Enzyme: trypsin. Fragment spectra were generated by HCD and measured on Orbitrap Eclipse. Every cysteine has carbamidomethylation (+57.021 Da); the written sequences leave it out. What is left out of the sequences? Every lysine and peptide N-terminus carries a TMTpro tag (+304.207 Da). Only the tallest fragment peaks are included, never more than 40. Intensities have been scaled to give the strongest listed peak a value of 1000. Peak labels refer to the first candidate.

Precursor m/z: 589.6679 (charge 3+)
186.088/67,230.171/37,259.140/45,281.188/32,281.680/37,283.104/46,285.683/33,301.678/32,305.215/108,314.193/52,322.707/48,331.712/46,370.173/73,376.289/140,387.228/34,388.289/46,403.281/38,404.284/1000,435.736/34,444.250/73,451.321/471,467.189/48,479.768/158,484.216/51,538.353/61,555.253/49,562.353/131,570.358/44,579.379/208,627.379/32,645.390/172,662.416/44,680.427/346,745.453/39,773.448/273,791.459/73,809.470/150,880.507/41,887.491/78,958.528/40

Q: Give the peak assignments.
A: y1 451.321, y2 579.379, y3 680.427, y4 809.470, y5 880.507, b1 404.284, b4 645.390, b5 773.448, b6 887.491, b7 958.528, y2-NH3 562.353, y2-NH3^2 281.680, y3-H2O 662.416, y3-H2O^2 331.712, y4-H2O 791.459, b3-H2O 570.358, b4-H2O 627.379, a1 376.289, a5 745.453, internal GQ 186.088, internal PSGQ 370.173, internal PSGQN 484.216, internal PSGQNA 555.253, cleaved tag 305.215

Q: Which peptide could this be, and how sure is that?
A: VPSGQNAETQK [almost certain, 99%]

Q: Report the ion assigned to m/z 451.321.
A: m/z 451.321 represents y1, namely the last residue (K), charge 1+.

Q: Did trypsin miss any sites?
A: There are none.

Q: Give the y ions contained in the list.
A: y1, y2, y3, y4 and y5.

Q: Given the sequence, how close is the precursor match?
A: The error is 0.0 ppm relative to the theoretical m/z of 589.6679.